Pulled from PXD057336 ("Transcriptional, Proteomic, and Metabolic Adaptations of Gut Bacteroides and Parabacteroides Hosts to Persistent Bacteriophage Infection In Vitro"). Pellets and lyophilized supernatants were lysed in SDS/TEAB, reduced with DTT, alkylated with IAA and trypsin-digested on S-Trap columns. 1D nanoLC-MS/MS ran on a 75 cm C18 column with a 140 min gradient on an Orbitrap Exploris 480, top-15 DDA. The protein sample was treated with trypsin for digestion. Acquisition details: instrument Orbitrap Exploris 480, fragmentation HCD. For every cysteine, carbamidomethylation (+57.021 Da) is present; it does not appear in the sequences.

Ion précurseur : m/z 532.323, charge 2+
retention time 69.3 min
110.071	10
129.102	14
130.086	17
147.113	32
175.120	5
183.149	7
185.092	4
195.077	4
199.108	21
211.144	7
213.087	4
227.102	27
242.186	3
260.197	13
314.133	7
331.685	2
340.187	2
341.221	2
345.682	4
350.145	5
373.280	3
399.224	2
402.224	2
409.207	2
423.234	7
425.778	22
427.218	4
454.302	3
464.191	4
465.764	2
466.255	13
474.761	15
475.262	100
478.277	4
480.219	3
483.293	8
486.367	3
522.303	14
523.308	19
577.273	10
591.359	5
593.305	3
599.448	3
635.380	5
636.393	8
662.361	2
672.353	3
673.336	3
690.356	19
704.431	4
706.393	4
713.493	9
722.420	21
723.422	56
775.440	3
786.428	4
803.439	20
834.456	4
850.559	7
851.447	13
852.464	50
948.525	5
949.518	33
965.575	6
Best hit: none found
A peptide near this m/z would explain some peaks: IPESIVTFR, charge 2, m/z 531.30; its peaks: 175.120 = y1; 211.144 = b2; 340.187 = b3; 423.234 = y3; 427.218 = b4; 522.303 = y4; 722.420 = y6